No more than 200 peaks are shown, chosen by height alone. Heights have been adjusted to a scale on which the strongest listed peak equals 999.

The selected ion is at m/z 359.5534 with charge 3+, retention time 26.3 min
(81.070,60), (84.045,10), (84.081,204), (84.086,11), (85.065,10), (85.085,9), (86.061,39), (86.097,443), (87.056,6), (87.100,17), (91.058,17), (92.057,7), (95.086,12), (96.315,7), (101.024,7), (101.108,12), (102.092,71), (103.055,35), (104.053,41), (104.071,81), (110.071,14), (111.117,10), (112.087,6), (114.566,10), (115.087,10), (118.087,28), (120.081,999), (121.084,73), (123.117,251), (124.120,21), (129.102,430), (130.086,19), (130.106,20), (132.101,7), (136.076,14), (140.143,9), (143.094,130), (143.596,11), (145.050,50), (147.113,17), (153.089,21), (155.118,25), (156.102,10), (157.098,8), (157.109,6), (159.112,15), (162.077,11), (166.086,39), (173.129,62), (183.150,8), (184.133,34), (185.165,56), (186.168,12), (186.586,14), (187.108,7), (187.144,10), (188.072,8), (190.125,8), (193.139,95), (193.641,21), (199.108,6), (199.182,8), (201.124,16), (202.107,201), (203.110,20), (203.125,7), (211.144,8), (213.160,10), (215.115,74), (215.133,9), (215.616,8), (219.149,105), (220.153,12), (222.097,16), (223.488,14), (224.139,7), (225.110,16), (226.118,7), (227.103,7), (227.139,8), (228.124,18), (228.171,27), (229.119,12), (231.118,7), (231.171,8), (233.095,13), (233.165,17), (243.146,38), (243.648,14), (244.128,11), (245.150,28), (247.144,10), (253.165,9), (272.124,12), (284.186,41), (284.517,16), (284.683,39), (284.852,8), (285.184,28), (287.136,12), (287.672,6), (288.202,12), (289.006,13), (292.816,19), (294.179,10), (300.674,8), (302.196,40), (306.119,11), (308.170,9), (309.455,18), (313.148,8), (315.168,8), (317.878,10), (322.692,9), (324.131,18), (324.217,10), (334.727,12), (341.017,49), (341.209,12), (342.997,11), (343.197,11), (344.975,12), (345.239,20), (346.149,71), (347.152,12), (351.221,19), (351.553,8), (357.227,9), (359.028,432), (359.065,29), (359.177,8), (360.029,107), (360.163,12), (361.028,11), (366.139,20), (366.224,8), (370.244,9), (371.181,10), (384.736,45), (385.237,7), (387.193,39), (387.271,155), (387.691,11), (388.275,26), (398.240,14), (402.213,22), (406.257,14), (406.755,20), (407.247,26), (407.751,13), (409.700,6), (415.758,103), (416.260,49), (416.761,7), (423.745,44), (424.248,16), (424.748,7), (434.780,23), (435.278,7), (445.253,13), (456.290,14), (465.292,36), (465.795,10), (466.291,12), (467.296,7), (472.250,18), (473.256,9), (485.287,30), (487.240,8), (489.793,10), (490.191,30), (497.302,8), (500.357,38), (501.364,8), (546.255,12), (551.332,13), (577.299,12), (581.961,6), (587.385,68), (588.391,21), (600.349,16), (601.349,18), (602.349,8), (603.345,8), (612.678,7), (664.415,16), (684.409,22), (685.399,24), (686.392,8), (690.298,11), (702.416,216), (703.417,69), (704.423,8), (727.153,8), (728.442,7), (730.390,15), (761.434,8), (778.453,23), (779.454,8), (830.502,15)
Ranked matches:
* FVKDSIRLV, probability 99%
Molecular formula: C50H85N13O13
Calculated mass: 1075.6390 Da
Precursor mass error: -0.6 ppm
Backbone bonds with an ion: 8 of 8
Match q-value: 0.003
Species: Homo sapiens
Peak assignments: {"84.08": "immonium K-NH3", "85.09": "immonium K-NH3 isotope", "86.10": "immonium L/I", "87.10": "immonium L/I isotope", "101.11": "immonium K", "112.09": "immonium R-NH3", "118.09": "y1", "120.08": "immonium F", "121.08": "immonium F isotope", "173.13": "SI-CO internal", "201.12": "SI internal", "213.16": "y2-H2O", "219.15": "a2", "220.15": "a2 isotope", "228.17": "VK internal", "231.17": "y2", "244.13": "KD internal", "247.14": "b2", "343.20": "y6-NH3²⁺", "357.23": "b3-H2O", "370.24": "y3-NH3", "387.27": "y3", "388.28": "y3 isotope", "406.76": "y7-H2O²⁺", "407.25": "y7-NH3²⁺", "407.75": "y7-NH3²⁺ isotope", "415.76": "y7²⁺", "416.26": "y7²⁺ isotope", "416.76": "y7²⁺ 2nd isotope", "423.75": "b7²⁺", "424.25": "b7²⁺ isotope", "424.75": "b7²⁺ 2nd isotope", "456.29": "y8-H2O²⁺", "465.29": "y8²⁺", "465.80": "y8²⁺ isotope", "472.25": "b4-H2O", "473.26": "b4-H2O isotope", "500.36": "y4", "501.36": "y4 isotope", "577.30": "b5", "587.39": "y5", "588.39": "y5 isotope", "684.41": "y6-H2O", "702.42": "y6", "703.42": "y6 isotope", "704.42": "y6 2nd isotope", "830.50": "y7"}

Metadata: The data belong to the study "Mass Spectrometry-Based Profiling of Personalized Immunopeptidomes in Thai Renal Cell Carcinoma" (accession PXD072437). Derived from Homo sapiens. Experimental condition: material: kidney tumour tissue; clinical group: renal cell carcinoma; extract: HLA class I immunopeptides (W6/32 immunoprecipitation); fraction: 3. Digestion enzyme: none used. Instrument of acquisition: Q Exactive HF.